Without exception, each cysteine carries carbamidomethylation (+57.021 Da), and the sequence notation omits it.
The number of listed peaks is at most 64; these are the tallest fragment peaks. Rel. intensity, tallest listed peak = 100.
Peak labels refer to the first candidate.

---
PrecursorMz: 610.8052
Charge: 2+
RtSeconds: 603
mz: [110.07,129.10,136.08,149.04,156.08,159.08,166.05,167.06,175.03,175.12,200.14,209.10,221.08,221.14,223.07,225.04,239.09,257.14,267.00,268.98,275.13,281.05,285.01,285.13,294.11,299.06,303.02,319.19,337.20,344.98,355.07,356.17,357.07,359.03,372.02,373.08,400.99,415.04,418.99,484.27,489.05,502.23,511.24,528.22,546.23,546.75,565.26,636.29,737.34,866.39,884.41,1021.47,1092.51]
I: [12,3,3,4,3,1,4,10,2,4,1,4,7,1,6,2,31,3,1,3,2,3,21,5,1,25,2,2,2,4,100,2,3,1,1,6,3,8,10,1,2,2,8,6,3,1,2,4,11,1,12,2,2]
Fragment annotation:
175.12,y1 +R
565.26,y5
636.29,y6 +A
737.34,y7 +T
884.41,y8 +F
1021.47,y9 +H
511.24,y9++
1092.51,y10 +A
546.75,y10++
200.14,b2 +KA
337.20,b3 +H
484.27,b4 +F
866.39,y8-H2O
502.23,y9-H2O++
319.19,b3-H2O
110.07,Imm-H
Putative IDs:
  KAHFTASSSER - 99%
Modifications: none
Molecular formula: C51H81N17O18
Calculated mass: 1219.5945 Da
Precursor mass error: +1.1 ppm
Intensity explained: 19%
Bond coverage: 7 of 10
Source protein: Large ribosomal subunit protein uL24z (RPL26A, P51414)
Position in protein: 16-26
Residues the ladder does not order: S7-E10

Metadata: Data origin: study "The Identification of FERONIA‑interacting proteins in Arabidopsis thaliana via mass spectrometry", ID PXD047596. The sample derives from Arabidopsis thaliana. Digested with trypsin. Measured on Q Exactive HF-X (HCD).